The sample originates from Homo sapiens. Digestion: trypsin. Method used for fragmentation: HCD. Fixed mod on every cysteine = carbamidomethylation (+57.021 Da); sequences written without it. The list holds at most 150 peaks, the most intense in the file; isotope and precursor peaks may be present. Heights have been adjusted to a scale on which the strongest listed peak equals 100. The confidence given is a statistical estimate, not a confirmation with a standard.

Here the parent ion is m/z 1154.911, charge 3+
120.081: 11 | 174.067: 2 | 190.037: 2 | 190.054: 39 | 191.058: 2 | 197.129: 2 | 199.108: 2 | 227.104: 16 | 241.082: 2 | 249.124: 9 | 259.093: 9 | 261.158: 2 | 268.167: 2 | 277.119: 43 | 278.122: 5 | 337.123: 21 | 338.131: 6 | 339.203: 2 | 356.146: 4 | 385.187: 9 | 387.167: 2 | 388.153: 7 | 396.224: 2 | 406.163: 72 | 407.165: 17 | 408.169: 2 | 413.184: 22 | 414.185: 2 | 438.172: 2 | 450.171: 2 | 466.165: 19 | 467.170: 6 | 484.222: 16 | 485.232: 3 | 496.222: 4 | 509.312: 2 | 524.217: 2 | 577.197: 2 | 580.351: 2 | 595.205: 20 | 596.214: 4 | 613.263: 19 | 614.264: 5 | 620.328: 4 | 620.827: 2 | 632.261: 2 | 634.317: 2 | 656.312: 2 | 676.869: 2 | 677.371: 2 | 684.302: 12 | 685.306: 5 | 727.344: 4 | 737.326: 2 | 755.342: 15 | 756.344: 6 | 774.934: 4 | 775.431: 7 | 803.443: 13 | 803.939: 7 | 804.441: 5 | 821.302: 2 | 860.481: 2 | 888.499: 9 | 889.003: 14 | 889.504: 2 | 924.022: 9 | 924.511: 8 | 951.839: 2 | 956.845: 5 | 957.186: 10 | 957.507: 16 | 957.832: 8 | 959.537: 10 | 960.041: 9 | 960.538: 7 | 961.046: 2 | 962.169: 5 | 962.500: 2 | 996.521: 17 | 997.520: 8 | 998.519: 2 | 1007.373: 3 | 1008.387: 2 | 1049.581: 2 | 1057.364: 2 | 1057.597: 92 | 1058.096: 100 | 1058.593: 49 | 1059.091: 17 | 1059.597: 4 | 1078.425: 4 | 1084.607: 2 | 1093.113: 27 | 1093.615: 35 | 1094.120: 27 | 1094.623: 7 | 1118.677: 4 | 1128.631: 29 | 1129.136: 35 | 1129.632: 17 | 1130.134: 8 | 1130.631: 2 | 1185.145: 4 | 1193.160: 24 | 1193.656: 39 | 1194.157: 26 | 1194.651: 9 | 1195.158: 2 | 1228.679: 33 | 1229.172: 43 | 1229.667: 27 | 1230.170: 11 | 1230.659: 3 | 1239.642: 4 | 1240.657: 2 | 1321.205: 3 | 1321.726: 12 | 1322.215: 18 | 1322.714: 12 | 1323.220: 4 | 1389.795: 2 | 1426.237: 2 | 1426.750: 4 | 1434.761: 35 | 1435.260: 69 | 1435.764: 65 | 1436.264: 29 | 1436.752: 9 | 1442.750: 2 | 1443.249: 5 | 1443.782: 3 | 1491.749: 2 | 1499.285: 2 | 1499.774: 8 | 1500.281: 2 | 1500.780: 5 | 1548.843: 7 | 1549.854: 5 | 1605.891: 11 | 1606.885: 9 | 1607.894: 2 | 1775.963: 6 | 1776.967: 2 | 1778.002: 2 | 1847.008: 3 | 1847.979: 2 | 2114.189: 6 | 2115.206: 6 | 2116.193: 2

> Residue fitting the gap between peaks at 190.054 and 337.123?
The distance between the peaks is 147.069, which fits the residue mass of phenylalanine (F), 147.068.

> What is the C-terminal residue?
Lysine, K.

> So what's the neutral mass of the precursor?
With 1.00728 as the proton mass, (m/z − 1.00728) × 3 = 3461.711 Da.

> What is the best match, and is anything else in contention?
(ac)-M(ox)FEEPEWAEAAPVAAGLGPVISRPPPAASSQNK
Match confidence: 0.99

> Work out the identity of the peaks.
261.158: y2, 634.317: y6, 996.521: y10, 1239.642: y12, 620.328: y12^2, 676.869: y13^2, 1548.843: y15, 774.934: y15^2, 1605.891: y16, 803.443: y16^2, 1775.963: y18, 888.499: y18^2, 1847.008: y19, 924.022: y19^2, 959.537: y20^2, 2114.189: y22, 1057.597: y22^2, 1093.113: y23^2, 1128.631: y24^2, 1193.160: y25^2, 1228.679: y26^2, 1321.726: y27^2, 1434.761: y29^2, 1499.285: y30^2, 190.054: b1, 337.123: b2, 466.165: b3, 595.205: b4, 821.302: b6, 1007.373: b7, 1078.425: b8, 1084.607: y23-NH3^2, 1426.237: y29-NH3^2, 577.197: b4-H2O, 438.172: a3, 197.129: int. PV, 199.108: int. EP-CO, 227.104: int. EP, 241.082: int. EE-H2O, 249.124: int. FE-CO, 259.093: int. EE, 268.167: int. APV, 277.119: int. FE, 339.203: int. AAPV, 356.146: int. EEP, 387.167: int. EWA, 388.153: int. FEE-H2O, 396.224: int. PVAAG, 406.163: int. FEE, 413.184: int. PEW, 484.222: int. PEWA, 509.312: int. PVAAGL, 613.263: int. PEWAE, 684.302: int. PEWAEA, 120.081: immonium F, 191.058: b1+i, 278.122: int. FE+i, 407.165: int. FEE+i, 408.169: int. FEE+2i, 414.185: int. PEW+i, 467.170: b3+i, 596.214: b4+i, 614.264: int. PEWAE+i, 620.827: y12^2+i, 677.371: y13^2+i, 685.306: int. PEWAEA+i, 775.431: y15^2+i, 803.939: y16^2+i, 804.441: y16^2+2i, 889.003: y18^2+i, 889.504: y18^2+2i, 960.041: y20^2+i, 960.538: y20^2+2i, 961.046: y20^2+3i, 997.520: y10+i, 998.519: y10+2i, 1058.096: y22^2+i, 1058.593: y22^2+2i, 1059.091: y22^2+3i, 1093.615: y23^2+i, 1094.120: y23^2+2i, 1094.623: y23^2+3i, 1129.136: y24^2+i, 1129.632: y24^2+2i, 1130.134: y24^2+3i, 1193.656: y25^2+i, 1194.157: y25^2+2i, 1194.651: y25^2+3i, 1229.172: y26^2+i, 1229.667: y26^2+2i, 1230.170: y26^2+3i, 1426.750: y29-NH3^2+i, 1435.260: y29^2+i, 1435.764: y29^2+2i, 1436.264: y29^2+3i, 1549.854: y15+i, 1606.885: y16+i, 1607.894: y16+2i, 1776.967: y18+i, 2115.206: y22+i, 2116.193: y22+2i